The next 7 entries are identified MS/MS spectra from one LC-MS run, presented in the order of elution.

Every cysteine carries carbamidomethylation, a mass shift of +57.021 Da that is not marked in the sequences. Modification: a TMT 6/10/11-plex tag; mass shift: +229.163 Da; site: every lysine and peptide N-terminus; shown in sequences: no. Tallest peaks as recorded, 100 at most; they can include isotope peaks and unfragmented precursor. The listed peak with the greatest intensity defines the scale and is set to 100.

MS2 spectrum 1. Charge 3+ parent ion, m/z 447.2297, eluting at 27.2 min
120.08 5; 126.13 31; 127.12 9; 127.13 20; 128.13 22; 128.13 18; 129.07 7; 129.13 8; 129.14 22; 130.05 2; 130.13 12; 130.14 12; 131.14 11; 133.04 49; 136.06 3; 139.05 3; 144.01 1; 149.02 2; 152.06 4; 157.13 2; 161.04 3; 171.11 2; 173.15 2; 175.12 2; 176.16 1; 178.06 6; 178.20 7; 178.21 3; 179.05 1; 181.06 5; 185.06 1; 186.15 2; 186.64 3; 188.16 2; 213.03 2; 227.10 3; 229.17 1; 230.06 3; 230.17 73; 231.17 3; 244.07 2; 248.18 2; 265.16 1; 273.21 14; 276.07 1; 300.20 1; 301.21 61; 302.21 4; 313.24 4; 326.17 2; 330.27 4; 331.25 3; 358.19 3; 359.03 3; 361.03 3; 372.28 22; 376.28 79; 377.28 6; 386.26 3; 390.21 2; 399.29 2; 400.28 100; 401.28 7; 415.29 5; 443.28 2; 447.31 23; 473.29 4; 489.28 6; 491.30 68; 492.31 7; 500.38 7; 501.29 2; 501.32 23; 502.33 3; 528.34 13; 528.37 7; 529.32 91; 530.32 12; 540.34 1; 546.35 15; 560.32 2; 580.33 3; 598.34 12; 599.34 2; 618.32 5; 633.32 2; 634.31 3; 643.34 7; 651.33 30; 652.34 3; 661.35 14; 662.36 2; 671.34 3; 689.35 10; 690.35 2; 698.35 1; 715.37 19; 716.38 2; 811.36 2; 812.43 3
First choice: AVECCDK (prob. 99%)
Backbone bonds with an ion: 6 of 6
Protein match: Peptidyl-prolyl cis-trans isomerase FKBP5 (Fkbp5, Q64378)
Precursor neutral mass: 1338.667 Da
Order taken from the database: none
Fragment ions: 126.13 [reporter], 127.12 [reporter], 127.13 [reporter], 128.13 [reporter], 128.13 [reporter], 129.13 [reporter], 129.14 [reporter], 130.13 [reporter], 130.14 [reporter], 131.14 [reporter], 133.04 [immonium C(cam)], 230.17 [tag ion], 231.17 [tag ion iso1], 273.21 [a1], 276.07 [CD internal], 301.21 [b1], 302.21 [b1 iso1], 326.17 [y3++], 372.28 [a2], 376.28 [y1], 377.28 [y1 iso1], 400.28 [b2], 401.28 [b2 iso1], 473.29 [y2-H2O], 491.30 [y2], 492.31 [y2 iso1], 501.32 [a3], 502.33 [a3 iso1], 529.32 [b3], 530.32 [b3 iso1], 633.32 [y3-H2O], 634.31 [y3-NH3], 651.33 [y3], 652.34 [y3 iso1], 661.35 [a4], 662.36 [a4 iso1], 671.34 [b4-H2O], 689.35 [b4], 690.35 [b4 iso1], 811.36 [y4]

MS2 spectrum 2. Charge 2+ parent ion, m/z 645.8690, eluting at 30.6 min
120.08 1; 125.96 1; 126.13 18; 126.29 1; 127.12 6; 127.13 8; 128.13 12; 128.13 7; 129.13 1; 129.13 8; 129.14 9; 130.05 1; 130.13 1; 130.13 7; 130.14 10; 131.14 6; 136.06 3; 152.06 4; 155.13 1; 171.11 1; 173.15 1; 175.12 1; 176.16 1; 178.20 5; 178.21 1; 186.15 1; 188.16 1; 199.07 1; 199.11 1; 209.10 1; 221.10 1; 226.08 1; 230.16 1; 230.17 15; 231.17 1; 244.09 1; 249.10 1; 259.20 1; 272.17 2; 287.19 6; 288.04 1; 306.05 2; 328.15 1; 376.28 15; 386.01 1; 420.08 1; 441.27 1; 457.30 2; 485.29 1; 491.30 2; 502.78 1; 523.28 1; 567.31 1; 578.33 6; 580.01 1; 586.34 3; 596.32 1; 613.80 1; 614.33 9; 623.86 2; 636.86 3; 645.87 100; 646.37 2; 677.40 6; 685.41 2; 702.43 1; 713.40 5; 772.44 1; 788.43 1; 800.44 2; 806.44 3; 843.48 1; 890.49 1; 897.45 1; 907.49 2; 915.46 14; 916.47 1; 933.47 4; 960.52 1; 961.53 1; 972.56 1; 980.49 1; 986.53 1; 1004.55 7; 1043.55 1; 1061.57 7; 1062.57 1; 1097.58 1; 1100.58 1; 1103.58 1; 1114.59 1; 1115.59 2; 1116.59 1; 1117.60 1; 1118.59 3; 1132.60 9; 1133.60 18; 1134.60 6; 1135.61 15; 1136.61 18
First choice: GPTEVSDK (prob. 99%)
Backbone bonds with an ion: 7 of 7
Protein match: UPF0729 protein C18orf32 homolog (Q91WE4)
Precursor neutral mass: 1289.723 Da
Order taken from the database: none
Fragment ions: 126.13 [reporter], 127.12 [reporter], 127.13 [reporter], 128.13 [reporter], 128.13 [reporter], 129.13 [reporter], 129.13 [reporter], 129.14 [reporter], 130.13 [reporter], 130.13 [reporter], 130.14 [reporter], 131.14 [reporter], 230.17 [tag ion], 231.17 [tag ion iso1], 259.20 [a1], 287.19 [b1], 328.15 [PTE internal], 376.28 [y1], 457.30 [a3], 485.29 [b3], 491.30 [y2], 502.78 [y7++], 578.33 [y3], 586.34 [a4], 596.32 [b4-H2O], 614.33 [b4], 636.86 [parent-H2O++], 645.87 [parent++], 646.37 [parent++ iso1], 677.40 [y4], 685.41 [a5], 713.40 [b5], 772.44 [a6], 788.43 [y5-H2O], 800.44 [b6], 806.44 [y5], 897.45 [b7-H2O], 907.49 [y6], 915.46 [b7], 916.47 [b7 iso1], 986.53 [y7-H2O], 1004.55 [y7]

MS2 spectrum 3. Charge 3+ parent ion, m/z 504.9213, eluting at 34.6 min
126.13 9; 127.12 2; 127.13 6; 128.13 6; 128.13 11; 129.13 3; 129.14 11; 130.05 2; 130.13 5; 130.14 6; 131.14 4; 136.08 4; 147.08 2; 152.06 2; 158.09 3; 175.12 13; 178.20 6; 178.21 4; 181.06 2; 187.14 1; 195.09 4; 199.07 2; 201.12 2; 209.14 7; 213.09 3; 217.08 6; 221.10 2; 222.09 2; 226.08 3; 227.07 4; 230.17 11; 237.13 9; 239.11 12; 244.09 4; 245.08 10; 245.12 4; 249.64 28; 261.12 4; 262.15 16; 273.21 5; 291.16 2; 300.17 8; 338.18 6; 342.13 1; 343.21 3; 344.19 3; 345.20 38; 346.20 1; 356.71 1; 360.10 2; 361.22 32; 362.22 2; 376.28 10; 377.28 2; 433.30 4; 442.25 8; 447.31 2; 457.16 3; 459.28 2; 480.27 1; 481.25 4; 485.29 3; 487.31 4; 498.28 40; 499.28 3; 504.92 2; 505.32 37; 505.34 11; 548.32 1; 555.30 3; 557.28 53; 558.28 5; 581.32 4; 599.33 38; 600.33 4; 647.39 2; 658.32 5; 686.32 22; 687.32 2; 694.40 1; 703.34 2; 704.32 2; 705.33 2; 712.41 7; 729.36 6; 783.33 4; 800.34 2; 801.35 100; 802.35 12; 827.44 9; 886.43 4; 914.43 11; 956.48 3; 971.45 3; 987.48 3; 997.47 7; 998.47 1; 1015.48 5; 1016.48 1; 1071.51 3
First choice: DPDEDLTHVSR (prob. 99%)
Backbone bonds with an ion: 10 of 10
Protein match: T-cell activation inhibitor, mitochondrial (TCAIM, Q66JZ4)
Precursor neutral mass: 1511.742 Da
Order taken from the database: none
Fragment ions: 126.13 [reporter], 127.12 [reporter], 127.13 [reporter], 128.13 [reporter], 128.13 [reporter], 129.13 [reporter], 129.14 [reporter], 130.13 [reporter], 130.14 [reporter], 131.14 [reporter], 158.09 [y1-NH3], 175.12 [y1], 209.14 [HV-CO internal], 213.09 [PD internal], 217.08 [DE-CO internal], 221.10 [TH-H2O internal], 227.07 [DE-H2O internal], 230.17 [tag ion], 237.13 [HV internal], 239.11 [TH internal], 245.08 [DE internal], 245.12 [y2-NH3], 249.64 [y4++], 262.15 [y2], 291.16 [y5-H2O++], 300.17 [y5++], 338.18 [THV internal], 342.13 [PDE internal], 343.21 [y3-H2O], 344.19 [y3-NH3], 345.20 [b1], 346.20 [b1 iso1], 356.71 [y6++], 360.10 [DED internal], 361.22 [y3], 362.22 [y3 iso1], 442.25 [b2], 457.16 [PDED internal], 480.27 [y4-H2O], 481.25 [y4-NH3], 498.28 [y4], 499.28 [y4 iso1], 504.92 [parent+++], 557.28 [b3], 558.28 [b3 iso1], 581.32 [y5-H2O], 599.33 [y5], 600.33 [y5 iso1], 658.32 [a4], 686.32 [b4], 687.32 [b4 iso1], 694.40 [y6-H2O], 712.41 [y6], 783.33 [b5-H2O], 801.35 [b5], 802.35 [b5 iso1], 827.44 [y7], 886.43 [a6], 914.43 [b6], 956.48 [y8], 987.48 [a7], 997.47 [b7-H2O], 998.47 [b7-H2O iso1], 1015.48 [b7], 1016.48 [b7 iso1], 1071.51 [y9]

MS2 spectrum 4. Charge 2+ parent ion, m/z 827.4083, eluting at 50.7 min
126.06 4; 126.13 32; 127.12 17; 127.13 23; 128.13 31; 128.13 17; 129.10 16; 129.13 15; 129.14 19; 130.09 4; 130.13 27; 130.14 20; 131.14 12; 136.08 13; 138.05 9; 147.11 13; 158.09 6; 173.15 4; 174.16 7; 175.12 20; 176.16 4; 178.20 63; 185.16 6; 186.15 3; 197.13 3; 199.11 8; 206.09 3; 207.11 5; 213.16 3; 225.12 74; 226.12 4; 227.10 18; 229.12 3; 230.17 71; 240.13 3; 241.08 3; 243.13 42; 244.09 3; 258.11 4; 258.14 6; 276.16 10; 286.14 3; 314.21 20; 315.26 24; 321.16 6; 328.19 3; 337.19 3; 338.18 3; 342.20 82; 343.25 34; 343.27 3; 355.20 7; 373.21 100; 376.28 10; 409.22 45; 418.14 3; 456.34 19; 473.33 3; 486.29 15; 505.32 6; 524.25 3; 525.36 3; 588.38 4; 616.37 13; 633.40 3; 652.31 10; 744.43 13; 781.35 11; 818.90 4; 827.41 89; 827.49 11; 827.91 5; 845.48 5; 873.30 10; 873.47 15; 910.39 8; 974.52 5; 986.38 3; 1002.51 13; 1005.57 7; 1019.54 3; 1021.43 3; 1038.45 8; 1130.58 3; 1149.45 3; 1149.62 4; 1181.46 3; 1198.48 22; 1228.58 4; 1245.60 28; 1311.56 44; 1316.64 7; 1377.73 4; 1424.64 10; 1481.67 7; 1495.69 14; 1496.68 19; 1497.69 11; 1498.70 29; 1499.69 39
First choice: ILCQEEQDAYR (prob. 99%)
Backbone bonds with an ion: 10 of 10
Protein match: Lys-63-specific deubiquitinase BRCC36 (Brcc3, P46737)
Precursor neutral mass: 1652.802 Da
Order taken from the database: none
Fragment ions: 126.13 [reporter], 127.12 [reporter], 127.13 [reporter], 128.13 [reporter], 128.13 [reporter], 129.13 [reporter], 129.14 [reporter], 130.13 [reporter], 130.14 [reporter], 131.14 [reporter], 136.08 [immonium Y], 158.09 [y1-NH3], 175.12 [y1], 230.17 [tag ion], 315.26 [a1], 321.16 [y2-NH3], 338.18 [y2], 343.25 [b1], 409.22 [y3], 418.14 [CQE internal], 456.34 [b2], 524.25 [y4], 588.38 [a3], 616.37 [b3], 652.31 [y5], 744.43 [b4], 781.35 [y6], 818.90 [parent-NH3++], 827.41 [parent++], 827.91 [parent++ iso1], 845.48 [a5], 873.47 [b5], 910.39 [y7], 974.52 [a6], 1002.51 [b6], 1021.43 [y8-NH3], 1038.45 [y8], 1130.58 [b7], 1181.46 [y9-NH3], 1198.48 [y9], 1228.58 [b8-NH3], 1245.60 [b8], 1311.56 [y10], 1316.64 [b9]

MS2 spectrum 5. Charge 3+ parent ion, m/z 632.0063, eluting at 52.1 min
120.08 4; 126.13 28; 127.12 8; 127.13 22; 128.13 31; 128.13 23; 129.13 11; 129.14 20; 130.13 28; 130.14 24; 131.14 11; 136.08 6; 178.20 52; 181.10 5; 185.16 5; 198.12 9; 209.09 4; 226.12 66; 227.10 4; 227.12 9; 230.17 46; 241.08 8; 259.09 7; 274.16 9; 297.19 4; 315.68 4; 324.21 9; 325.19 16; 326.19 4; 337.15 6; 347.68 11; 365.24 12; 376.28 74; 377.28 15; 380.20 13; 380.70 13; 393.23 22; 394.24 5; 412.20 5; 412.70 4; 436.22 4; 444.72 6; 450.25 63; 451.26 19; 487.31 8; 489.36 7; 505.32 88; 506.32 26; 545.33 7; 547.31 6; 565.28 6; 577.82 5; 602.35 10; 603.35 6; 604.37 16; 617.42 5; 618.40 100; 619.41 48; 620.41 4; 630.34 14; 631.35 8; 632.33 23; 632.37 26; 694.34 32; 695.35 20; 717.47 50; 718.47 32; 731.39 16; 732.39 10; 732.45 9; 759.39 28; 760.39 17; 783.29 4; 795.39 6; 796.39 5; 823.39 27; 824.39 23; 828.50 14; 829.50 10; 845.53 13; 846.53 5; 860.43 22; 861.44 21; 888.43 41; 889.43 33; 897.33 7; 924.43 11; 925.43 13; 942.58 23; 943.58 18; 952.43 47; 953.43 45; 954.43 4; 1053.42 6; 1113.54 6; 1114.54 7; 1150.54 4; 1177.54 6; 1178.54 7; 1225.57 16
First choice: YGPM[Oxidation]EEPQVIEK (prob. 99%)
Backbone bonds with an ion: 11 of 11
Protein match: Phospholipid hydroperoxide glutathione peroxidase GPX4 (Gpx4, O70325)
Precursor neutral mass: 1892.997 Da
Order taken from the database: none
Fragment ions: 126.13 [reporter], 127.12 [reporter], 127.13 [reporter], 128.13 [reporter], 128.13 [reporter], 129.13 [reporter], 129.14 [reporter], 130.13 [reporter], 130.14 [reporter], 131.14 [reporter], 136.08 [immonium Y], 198.12 [PQ-CO internal], 209.09 [EP-H2O internal], 226.12 [PQ internal], 227.10 [EP internal], 227.12 [PQ internal iso1], 230.17 [tag ion], 241.08 [EE-H2O internal], 259.09 [EE internal], 325.19 [PQV internal], 326.19 [PQV internal iso1], 365.24 [a1], 376.28 [y1], 377.28 [y1 iso1], 393.23 [b1], 394.24 [b1 iso1], 450.25 [b2], 451.26 [b2 iso1], 487.31 [y2-H2O], 505.32 [y2], 506.32 [y2 iso1], 547.31 [b3], 618.40 [y3], 619.41 [y3 iso1], 620.41 [y3 iso2], 630.34 [b4-CH4SO], 631.35 [b4-CH4SO iso1], 694.34 [b4], 695.35 [b4 iso1], 717.47 [y4], 718.47 [y4 iso1], 759.39 [b5-CH4SO], 760.39 [b5-CH4SO iso1], 795.39 [a5], 796.39 [a5 iso1], 823.39 [b5], 824.39 [b5 iso1], 828.50 [y5-NH3], 829.50 [y5-NH3 iso1], 845.53 [y5], 846.53 [y5 iso1], 888.43 [b6-CH4SO], 889.43 [b6-CH4SO iso1], 924.43 [a6], 942.58 [y6], 943.58 [y6 iso1], 952.43 [b6], 953.43 [b6 iso1], 954.43 [b6 iso2], 1113.54 [b8-CH4SO], 1114.54 [b8-CH4SO iso1], 1177.54 [b8], 1178.54 [b8 iso1]

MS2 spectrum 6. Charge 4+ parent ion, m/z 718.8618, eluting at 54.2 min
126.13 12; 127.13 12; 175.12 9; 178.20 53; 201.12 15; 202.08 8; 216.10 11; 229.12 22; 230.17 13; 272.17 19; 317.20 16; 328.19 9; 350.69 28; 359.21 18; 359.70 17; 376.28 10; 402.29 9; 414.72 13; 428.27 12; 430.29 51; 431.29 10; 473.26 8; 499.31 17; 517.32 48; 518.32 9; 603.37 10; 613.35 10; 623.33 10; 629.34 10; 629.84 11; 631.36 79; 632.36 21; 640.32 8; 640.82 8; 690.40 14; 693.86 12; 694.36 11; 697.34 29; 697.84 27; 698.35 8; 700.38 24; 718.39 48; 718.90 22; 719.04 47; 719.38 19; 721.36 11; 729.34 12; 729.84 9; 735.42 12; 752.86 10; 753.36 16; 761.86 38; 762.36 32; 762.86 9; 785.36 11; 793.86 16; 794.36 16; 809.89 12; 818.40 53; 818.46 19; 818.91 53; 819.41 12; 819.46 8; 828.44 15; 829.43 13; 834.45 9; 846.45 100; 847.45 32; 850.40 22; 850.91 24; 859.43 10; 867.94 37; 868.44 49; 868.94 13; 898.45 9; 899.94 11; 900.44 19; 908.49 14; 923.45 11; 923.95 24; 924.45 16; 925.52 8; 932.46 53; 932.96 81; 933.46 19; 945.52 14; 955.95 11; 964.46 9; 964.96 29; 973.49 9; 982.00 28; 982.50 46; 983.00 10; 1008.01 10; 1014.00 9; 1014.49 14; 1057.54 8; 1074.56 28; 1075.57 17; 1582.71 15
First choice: SISNSQVEVLENCGHSVVM[Oxidation]ERPR (prob. 99%)
Backbone bonds with an ion: 13 of 22
Protein match: Monoacylglycerol lipase ABHD6 (Abhd6, Q8R2Y0)
Precursor neutral mass: 2871.418 Da
Order taken from the database: S5-Q6, N12-E20
Fragment ions: 126.13 [reporter], 127.13 [reporter], 175.12 [y1], 230.17 [tag ion], 272.17 [y2], 317.20 [b1], 328.19 [VEV internal], 402.29 [a2], 428.27 [y3], 430.29 [b2], 431.29 [b2 iso1], 499.31 [b3-H2O], 517.32 [b3], 518.32 [b3 iso1], 603.37 [a4], 613.35 [b4-H2O], 631.36 [b4], 632.36 [b4 iso1], 697.34 [y12-CH4SO++], 697.84 [y12-CH4SO++ iso1], 698.35 [y12-CH4SO++ iso2], 700.38 [b5-H2O], 729.34 [y12++], 729.84 [y12++ iso1], 761.86 [y13-CH4SO++], 762.36 [y13-CH4SO++ iso1], 762.86 [y13-CH4SO++ iso2], 793.86 [y13++], 794.36 [y13++ iso1], 818.40 [y14-CH4SO++], 818.46 [a6], 818.91 [y14-CH4SO++ iso1], 819.41 [y14-CH4SO++ iso2], 819.46 [a6 iso1], 828.44 [b6-H2O], 829.43 [b6-NH3], 846.45 [b6], 847.45 [b6 iso1], 850.40 [y14++], 850.91 [y14++ iso1], 867.94 [y15-CH4SO++], 868.44 [y15-CH4SO++ iso1], 868.94 [y15-CH4SO++ iso2], 899.94 [y15++], 900.44 [y15++ iso1], 925.52 [y8-CH4SO], 932.46 [y16-CH4SO++], 932.96 [y16-CH4SO++ iso1], 933.46 [y16-CH4SO++ iso2], 945.52 [b7], 955.95 [y16-NH3++], 964.46 [y16++], 982.00 [y17-CH4SO++], 982.50 [y17-CH4SO++ iso1], 983.00 [y17-CH4SO++ iso2], 1014.00 [y17++], 1014.49 [y17++ iso1], 1057.54 [b8-NH3], 1074.56 [b8], 1075.57 [b8 iso1]

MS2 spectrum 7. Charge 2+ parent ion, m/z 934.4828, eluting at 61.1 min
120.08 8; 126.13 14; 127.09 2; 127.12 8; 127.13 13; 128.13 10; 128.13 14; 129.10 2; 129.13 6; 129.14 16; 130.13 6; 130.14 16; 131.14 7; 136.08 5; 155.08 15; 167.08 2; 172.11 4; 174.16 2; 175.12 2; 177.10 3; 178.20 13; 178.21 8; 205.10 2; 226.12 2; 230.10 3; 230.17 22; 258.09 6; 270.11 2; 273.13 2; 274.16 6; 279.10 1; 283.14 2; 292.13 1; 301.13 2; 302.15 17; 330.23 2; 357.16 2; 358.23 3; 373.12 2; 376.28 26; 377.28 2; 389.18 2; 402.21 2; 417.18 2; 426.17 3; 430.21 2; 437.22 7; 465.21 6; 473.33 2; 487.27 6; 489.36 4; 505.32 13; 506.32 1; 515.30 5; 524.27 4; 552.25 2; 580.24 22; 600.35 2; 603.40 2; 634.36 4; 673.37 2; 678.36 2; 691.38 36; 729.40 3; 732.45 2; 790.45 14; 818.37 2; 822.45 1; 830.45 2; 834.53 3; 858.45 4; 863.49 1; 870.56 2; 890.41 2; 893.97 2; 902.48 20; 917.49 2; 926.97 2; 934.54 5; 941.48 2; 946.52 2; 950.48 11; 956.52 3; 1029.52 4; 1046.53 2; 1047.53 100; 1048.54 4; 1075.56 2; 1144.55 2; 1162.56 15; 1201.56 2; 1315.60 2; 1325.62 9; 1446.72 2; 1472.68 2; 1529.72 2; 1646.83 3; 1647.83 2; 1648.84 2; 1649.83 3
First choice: QELEEM[Oxidation]MENLK (prob. 85%); or QELEEMM[Oxidation]ENLK (prob. 5%)
The peaks do not settle the modification site.
Backbone bonds with an ion: 10 of 10
Protein match: UDP-glucuronosyltransferase (Ugt1a5, B2RT14)
Precursor neutral mass: 1866.951 Da
Order taken from the database: none
Fragment ions (best match): 126.13 [reporter], 127.12 [reporter], 127.13 [reporter], 128.13 [reporter], 128.13 [reporter], 129.13 [reporter], 129.14 [reporter], 130.13 [reporter], 130.14 [reporter], 131.14 [reporter], 230.17 [tag ion], 330.23 [a1], 358.23 [b1], 376.28 [y1], 377.28 [y1 iso1], 487.27 [b2], 489.36 [y2], 600.35 [b3], 603.40 [y3], 729.40 [b4], 732.45 [y4], 830.45 [a5], 858.45 [b5], 863.49 [y5], 902.48 [parent-CH4SO++], 941.48 [b6-CH4SO], 946.52 [y6-CH4SO], 1075.56 [y7-CH4SO], 1201.56 [b8-CH4SO], 1315.60 [b9-CH4SO]

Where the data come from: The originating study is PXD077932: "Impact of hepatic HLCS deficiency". The specimen is from Mus musculus. Enzyme used for proteolysis: trypsin. Spectra were acquired by HCD fragmentation; the instrument was Orbitrap Fusion Lumos.